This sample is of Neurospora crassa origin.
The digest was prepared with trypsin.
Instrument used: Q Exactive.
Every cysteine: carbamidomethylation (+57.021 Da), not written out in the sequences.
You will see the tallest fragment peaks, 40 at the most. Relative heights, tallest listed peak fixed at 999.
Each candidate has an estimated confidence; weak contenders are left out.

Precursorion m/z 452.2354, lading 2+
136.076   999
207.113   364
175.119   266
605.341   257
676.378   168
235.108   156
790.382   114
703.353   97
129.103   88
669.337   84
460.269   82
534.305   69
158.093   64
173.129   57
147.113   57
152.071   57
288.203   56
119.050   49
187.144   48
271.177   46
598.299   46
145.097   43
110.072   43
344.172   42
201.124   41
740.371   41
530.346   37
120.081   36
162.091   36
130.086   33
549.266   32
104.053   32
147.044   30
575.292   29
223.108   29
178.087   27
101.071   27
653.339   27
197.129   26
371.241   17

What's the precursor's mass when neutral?
Evaluating 2 × (m/z − 1.00728) gives 902.456 Da.

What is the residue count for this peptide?
The peptide is 8 residues long.

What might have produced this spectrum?
LSGADVWR
Estimated confidence: very high

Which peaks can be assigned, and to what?
ion	m/z
y1	175.119
y7	790.382
y6	703.353
y3	460.269
y1-NH3	158.093
a2	173.129
y2-NH3	344.172
b2	201.124
y4	575.292

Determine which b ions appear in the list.
b2.

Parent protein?
Alanine--tRNA ligase (ALA1, Q7SHP9), residues 556 to 563.

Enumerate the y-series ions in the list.
y1, y3, y4, y6 and y7.

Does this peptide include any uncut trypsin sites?
No.